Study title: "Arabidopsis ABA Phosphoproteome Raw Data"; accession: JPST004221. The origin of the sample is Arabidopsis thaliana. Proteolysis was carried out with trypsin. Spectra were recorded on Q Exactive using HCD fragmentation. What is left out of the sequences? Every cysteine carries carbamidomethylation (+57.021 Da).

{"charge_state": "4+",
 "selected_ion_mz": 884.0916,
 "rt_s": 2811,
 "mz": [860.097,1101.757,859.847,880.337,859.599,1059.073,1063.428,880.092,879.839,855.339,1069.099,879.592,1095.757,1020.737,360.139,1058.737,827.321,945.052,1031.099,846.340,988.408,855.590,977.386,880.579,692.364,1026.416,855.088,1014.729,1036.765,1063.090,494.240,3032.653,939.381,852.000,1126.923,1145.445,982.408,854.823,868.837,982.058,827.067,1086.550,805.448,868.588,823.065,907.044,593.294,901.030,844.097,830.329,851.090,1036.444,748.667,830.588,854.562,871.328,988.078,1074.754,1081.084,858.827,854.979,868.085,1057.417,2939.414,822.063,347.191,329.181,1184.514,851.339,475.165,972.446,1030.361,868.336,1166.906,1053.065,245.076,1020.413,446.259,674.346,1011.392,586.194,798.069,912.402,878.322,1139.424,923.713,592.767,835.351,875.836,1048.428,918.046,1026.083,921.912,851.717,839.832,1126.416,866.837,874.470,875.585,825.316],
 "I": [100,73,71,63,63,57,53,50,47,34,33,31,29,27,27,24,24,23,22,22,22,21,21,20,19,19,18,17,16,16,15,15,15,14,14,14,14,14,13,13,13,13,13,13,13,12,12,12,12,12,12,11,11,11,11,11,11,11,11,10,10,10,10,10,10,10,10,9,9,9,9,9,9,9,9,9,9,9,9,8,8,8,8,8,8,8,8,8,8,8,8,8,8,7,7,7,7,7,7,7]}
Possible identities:
#1 TEEDENDDEDHEHKDDKTS(ph)PDS(ph)IVM(ox)VEAK [0.75]
#2 TEEDENDDEDHEHKDDKT(ph)SPDS(ph)IVM(ox)VEAK [0.15]
Observed mass: 3532.337 Da
Identified fragments (first sequence): [(329.181, "y3-H2O"), (347.191, "y3"), (360.139, "b3"), (446.259, "y4"), (475.165, "b4"), (586.194, "b5-H2O"), (592.767, "y10++"), (593.294, "y5"), (674.346, "y6-H2O"), (692.364, "y6"), (805.448, "y7"), (839.832, "y14-NH3++"), (858.827, "y28++++"), (859.599, "precursor-H3PO4++++"), (859.847, "precursor-H3PO4++++ isotope"), (860.097, "precursor-H3PO4++++ 2nd isotope"), (874.470, "y8-H3PO4"), (879.592, "precursor-H2O++++"), (879.839, "precursor-NH3++++"), (880.092, "precursor-NH3++++ isotope"), (880.337, "precursor-NH3++++ 2nd isotope"), (901.030, "y22+++"), (939.381, "y23+++"), (972.446, "y8"), (977.386, "y24+++"), (1020.413, "y25+++"), (1058.737, "y26+++"), (1059.073, "y26+++ isotope"), (1086.550, "y10-H3PO4"), (1101.757, "y27+++"), (1126.416, "b19-H3PO4++"), (1126.923, "b19-H3PO4++ isotope"), (1166.906, "b19-NH3++"), (1184.514, "y10")]